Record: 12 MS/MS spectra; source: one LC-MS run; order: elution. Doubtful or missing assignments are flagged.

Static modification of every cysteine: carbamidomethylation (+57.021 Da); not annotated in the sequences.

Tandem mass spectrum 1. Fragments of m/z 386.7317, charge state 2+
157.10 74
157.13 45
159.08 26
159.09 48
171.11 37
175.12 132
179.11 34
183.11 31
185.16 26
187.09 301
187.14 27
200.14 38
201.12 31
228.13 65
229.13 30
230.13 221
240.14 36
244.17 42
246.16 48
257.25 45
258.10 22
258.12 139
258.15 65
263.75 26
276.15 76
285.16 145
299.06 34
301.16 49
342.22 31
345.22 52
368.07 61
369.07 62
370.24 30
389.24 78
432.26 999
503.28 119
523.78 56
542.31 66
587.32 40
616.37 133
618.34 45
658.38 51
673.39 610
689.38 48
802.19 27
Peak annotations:
| m/z | ion |
|---|---|
| 673.39 | y6 |
| 285.16 | int(GLN) |
| 616.37 | y5 |
| 503.28 | y4 |
| 389.24 | y3 |
| 276.15 | y2 |
| 157.10 | b2 |
| 258.15 | y2-H2O |
Shortlist:
1. VGLNLEK: probable
Modified residues: none

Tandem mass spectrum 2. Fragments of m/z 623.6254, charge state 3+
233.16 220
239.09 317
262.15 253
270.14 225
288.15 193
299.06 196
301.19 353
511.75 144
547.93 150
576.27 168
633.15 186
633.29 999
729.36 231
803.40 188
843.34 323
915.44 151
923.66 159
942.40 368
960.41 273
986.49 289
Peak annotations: none made
Shortlist: unknown

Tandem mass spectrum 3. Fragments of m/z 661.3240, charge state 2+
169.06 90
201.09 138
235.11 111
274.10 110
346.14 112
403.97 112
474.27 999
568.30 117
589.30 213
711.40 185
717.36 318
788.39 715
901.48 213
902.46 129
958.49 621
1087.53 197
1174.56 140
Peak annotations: none made
Shortlist: no confident match

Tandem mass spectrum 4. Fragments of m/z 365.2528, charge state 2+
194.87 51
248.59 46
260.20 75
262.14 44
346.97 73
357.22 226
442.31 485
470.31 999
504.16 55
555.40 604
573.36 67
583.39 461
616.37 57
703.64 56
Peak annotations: none made
Shortlist: no reliable match

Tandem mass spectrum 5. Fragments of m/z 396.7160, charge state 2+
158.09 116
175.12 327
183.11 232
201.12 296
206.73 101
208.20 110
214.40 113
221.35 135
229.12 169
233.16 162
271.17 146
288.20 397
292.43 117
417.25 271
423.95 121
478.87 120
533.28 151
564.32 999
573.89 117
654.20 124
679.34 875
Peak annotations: none made
Shortlist: no reliable match

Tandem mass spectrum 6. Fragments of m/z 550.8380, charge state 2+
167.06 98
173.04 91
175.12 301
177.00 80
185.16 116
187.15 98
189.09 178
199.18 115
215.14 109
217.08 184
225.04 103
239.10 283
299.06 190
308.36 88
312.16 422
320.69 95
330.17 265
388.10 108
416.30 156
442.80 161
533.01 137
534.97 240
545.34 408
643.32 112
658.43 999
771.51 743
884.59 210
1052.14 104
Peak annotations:
| m/z | ion |
|---|---|
| 658.43 | y5 |
| 771.51 | y6 |
| 312.16 | b3-H2O |
| 175.12 | y1 |
| 330.17 | b3 |
| 884.59 | y7 |
| 217.08 | b2 |
| 189.09 | a2 |
| 442.80 | y7²⁺ |
Shortlist:
1. SEILEKILR: uncertain

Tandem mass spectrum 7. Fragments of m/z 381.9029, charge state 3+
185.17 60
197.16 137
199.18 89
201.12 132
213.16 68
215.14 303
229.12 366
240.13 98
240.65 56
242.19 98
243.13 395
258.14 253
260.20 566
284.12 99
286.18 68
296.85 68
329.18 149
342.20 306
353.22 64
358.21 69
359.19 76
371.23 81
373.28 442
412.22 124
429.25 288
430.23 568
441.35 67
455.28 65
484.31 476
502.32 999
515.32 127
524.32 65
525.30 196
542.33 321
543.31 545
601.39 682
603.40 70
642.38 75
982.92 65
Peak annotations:
| m/z | ion |
|---|---|
| 502.32 | y4 |
| 601.39 | y5 |
| 430.23 | b3 |
| 543.31 | b4 |
| 484.31 | y4-H2O |
| 258.14 | y2-H2O |
| 525.30 | b4-H2O |
| 515.32 | a4 |
| 412.22 | b3-H2O |
| 371.23 | y3-H2O |
| 642.38 | b5 |
Shortlist:
1. CIRLVLLEK: uncertain

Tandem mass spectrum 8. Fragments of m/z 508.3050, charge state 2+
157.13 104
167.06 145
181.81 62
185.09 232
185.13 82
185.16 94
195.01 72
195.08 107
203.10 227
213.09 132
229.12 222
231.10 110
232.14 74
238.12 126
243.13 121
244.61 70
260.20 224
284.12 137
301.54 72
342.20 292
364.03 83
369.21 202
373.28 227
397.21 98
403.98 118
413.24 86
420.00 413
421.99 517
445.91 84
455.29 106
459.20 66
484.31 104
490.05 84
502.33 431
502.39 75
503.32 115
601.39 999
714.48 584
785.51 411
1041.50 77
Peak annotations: none made
Shortlist: no reliable match

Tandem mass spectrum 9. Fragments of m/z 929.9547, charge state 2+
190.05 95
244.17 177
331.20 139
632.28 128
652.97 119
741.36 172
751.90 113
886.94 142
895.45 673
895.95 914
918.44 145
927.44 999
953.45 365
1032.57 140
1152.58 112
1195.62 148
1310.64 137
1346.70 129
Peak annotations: none made
Shortlist: none found

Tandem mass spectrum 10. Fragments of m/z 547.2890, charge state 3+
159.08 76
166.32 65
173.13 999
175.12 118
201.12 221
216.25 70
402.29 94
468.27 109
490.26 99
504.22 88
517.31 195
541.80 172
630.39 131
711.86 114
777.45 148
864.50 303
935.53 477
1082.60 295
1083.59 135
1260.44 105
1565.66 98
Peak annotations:
| m/z | ion |
|---|---|
| 173.13 | a2 |
| 935.53 | y8 |
| 864.50 | y7 |
| 1082.60 | y9 |
| 201.12 | b2 |
| 517.31 | y4 |
| 541.80 | y9²⁺ |
| 777.45 | y6 |
| 630.39 | y5 |
| 175.12 | y1 |
| 468.27 | y8²⁺ |
| 402.29 | y3 |
| 504.22 | int(NNQF) |
| 159.08 | int(AS) |
Shortlist:
1. SLNNQFASFIDKVR with an M+1 precursor: probable
Modified residues: none

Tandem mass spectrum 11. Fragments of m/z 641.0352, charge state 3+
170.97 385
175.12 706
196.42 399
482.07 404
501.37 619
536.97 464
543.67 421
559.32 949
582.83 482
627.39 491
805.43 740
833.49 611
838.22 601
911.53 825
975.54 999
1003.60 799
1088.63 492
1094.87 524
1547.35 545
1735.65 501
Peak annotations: none made
Shortlist: unassigned

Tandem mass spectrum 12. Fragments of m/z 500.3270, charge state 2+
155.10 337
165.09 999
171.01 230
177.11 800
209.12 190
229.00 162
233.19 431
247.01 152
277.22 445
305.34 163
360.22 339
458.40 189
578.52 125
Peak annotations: none made
Shortlist: unassigned

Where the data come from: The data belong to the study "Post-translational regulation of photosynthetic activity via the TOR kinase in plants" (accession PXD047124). The biological material was derived from Nicotiana benthamiana. Sample conditions: material: leaf; treatment: biotin labelling; extract: streptavidin enrichment of biotinylated proteins. Digestion: trypsin. Note that the data were acquired on Q Exactive with HCD fragmentation.